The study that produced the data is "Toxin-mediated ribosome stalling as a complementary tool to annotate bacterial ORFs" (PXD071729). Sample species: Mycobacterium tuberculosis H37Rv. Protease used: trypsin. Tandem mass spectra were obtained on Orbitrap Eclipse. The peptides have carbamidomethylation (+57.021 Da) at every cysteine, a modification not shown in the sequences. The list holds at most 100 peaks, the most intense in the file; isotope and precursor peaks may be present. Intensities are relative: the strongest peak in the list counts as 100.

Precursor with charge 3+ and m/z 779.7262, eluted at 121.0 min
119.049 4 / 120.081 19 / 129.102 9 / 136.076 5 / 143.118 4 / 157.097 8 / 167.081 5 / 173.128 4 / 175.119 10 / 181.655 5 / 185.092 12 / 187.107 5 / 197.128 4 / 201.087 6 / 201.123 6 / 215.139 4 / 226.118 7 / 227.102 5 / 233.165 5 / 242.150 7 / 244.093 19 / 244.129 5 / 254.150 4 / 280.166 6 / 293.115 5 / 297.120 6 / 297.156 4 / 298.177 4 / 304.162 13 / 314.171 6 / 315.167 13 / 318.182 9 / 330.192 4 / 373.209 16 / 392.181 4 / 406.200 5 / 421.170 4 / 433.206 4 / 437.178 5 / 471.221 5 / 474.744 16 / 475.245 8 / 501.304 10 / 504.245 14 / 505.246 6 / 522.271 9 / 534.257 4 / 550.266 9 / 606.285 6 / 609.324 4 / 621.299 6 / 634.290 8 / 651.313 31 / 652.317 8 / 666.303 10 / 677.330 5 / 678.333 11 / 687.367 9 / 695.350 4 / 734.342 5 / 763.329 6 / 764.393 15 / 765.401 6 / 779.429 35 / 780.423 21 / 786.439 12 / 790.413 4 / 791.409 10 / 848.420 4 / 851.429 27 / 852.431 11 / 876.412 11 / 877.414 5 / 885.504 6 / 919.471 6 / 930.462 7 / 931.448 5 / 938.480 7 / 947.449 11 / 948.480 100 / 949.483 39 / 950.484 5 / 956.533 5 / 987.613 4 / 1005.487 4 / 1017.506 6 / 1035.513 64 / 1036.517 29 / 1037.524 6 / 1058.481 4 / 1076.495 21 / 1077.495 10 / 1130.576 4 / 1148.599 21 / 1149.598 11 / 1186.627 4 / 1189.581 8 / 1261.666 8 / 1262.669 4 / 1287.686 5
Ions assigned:
y(1) +R: 175.119
y(2) +E: 304.162
y(3) +E: 433.206
y(4) +A: 504.245
y(5) +F: 651.313
y(6) +L: 764.393
y(7) +S: 851.429
y(8) +P: 948.480
y(8)++: 474.744
y(9) +S: 1035.513
y(10) +L: 1148.599
b(3) +AGD: 244.093
b(6) +VGA: 471.221
b(7) +Y: 634.290
b(8) +E: 763.329
b(9) +L: 876.412
b(10) +A: 947.449
b(11) +E: 1076.495
b(12) +L: 1189.581
y(8)-H2O: 930.462
y(8)-NH3: 931.448
y(9)-H2O: 1017.506
y(10)-H2O: 1130.576
b(11)-H2O: 1058.481
a(7): 606.285
a(9): 848.420
int(VG-CO): 129.102
int(VG): 157.097
int(SP-H2O): 167.081
int(LS-CO): 173.128
int(SP): 185.092
int(AE): 201.087
int(LS): 201.123
int(LSP-H2O): 280.166
int(YE): 293.115
int(LSP): 298.177
int(ELA): 314.171
int(YEL): 406.200
int(GAYE): 421.170
imm(F): 120.081
imm(Y): 136.076
y(8)++ isotope: 475.245
y(4) isotope: 505.246
y(5) isotope: 652.317
y(6) isotope: 765.401
y(7) isotope: 852.431
b(9) isotope: 877.414
y(8) isotope: 949.483
y(8) 2nd isotope: 950.484
y(9) isotope: 1036.517
y(9) 2nd isotope: 1037.524
b(11) isotope: 1077.495
y(10) isotope: 1149.598
Matches:
- AGDVGAYELAELLSPSLFAEER: confident, 99%
Formula: C104H161N25O36
Calculated monoisotopic mass: 2336.1536 Da
Precursor mass error: +1.4 ppm
Matched intensity: 67%
Backbone bonds with an ion: 17 of 21
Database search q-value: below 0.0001
Protein match: Probable DNA polymerase III subunit delta (holA, P71730)
Protein positions: 45-66
Taxon: Mycobacterium tuberculosis
Observed mass: 2336.157 Da
Residues whose order the peaks leave open: A1-D3, V4-A6